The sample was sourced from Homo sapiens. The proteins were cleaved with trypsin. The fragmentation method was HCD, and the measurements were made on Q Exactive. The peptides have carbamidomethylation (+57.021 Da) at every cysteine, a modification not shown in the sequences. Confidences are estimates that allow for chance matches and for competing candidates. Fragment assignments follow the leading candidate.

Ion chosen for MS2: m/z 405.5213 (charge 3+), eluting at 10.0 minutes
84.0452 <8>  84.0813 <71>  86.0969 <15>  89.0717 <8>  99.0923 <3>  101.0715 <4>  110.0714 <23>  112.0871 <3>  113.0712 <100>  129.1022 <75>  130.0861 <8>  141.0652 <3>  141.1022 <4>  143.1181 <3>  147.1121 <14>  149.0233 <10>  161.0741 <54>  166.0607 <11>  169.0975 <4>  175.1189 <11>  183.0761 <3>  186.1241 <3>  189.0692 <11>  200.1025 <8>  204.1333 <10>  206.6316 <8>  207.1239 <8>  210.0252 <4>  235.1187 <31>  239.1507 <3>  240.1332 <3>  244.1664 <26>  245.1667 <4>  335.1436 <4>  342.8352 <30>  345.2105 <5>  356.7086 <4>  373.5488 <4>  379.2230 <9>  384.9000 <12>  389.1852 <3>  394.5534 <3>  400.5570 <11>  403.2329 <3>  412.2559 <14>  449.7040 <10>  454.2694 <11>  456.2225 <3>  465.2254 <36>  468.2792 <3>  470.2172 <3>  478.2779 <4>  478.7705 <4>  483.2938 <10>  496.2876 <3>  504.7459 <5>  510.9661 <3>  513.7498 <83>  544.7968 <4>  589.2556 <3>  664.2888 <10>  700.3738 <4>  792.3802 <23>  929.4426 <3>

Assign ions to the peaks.
147.1121 (y1+), 204.1333 (y2+), 664.2888 (y5+), 792.3802 (y6+), 929.4426 (y7+), 465.2254 (y7++), 513.7498 (y8++), 342.8352 (y8+++), 189.0692 (b2+), 129.1022 (y1-H2O+), 130.0861 (y1-NH3+), 186.1241 (y2-H2O+), 161.0741 (a2+), 589.2556 (internal HKCY), 84.0813 (imm(K-NH3)), 110.0714 (imm(H))

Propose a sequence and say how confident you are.
GMPHKCYHGK
Estimated confidence: 90%